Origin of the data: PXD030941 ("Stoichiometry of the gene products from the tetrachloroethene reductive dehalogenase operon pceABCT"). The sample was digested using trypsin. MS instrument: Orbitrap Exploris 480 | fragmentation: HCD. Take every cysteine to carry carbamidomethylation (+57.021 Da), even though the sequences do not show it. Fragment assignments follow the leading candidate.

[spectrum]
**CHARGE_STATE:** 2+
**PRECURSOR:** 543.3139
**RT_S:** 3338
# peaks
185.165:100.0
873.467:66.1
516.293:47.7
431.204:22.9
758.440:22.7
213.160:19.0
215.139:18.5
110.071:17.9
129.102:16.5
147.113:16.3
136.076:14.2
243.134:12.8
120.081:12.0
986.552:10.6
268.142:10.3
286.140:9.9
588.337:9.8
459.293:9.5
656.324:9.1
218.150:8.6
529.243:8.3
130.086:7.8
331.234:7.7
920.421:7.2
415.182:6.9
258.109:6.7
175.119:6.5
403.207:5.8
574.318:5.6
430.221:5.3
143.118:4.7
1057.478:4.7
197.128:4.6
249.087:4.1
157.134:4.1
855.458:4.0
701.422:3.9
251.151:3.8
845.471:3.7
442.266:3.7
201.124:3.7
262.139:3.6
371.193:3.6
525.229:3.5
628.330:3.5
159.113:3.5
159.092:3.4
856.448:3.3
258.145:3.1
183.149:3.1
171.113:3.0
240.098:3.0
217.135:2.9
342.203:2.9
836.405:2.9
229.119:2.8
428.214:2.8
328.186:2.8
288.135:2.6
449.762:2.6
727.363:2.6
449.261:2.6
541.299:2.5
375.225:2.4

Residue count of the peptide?
A total of 10 residues.

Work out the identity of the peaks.
mz,ion
147.113,y1 +K
218.150,y2 +A
331.234,y3 +I
459.293,y4 +Q
588.337,y5 +E
701.422,y6 +L
758.440,y7 +G
873.467,y8 +D
986.552,y9 +I
213.160,b2 +VI
328.186,b3 +D
129.102,y1-H2O
130.086,y1-NH3
201.124,y2-NH3
442.266,y4-NH3
855.458,y8-H2O
856.448,y8-NH3
185.165,a2
143.118,internal-GL-CO
171.113,internal-GL
215.139,internal-LE-CO
229.119,internal-ID
240.098,internal-EQ-H2O
243.134,internal-LE
258.109,internal-EQ
286.140,internal-IDG
371.193,internal-LEQ
415.182,internal-DGLE
428.214,internal-GLEQ

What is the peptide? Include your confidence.
VIDGLEQIAK (99%)

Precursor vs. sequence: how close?
The expected m/z is 543.3137, making the error +0.4 ppm.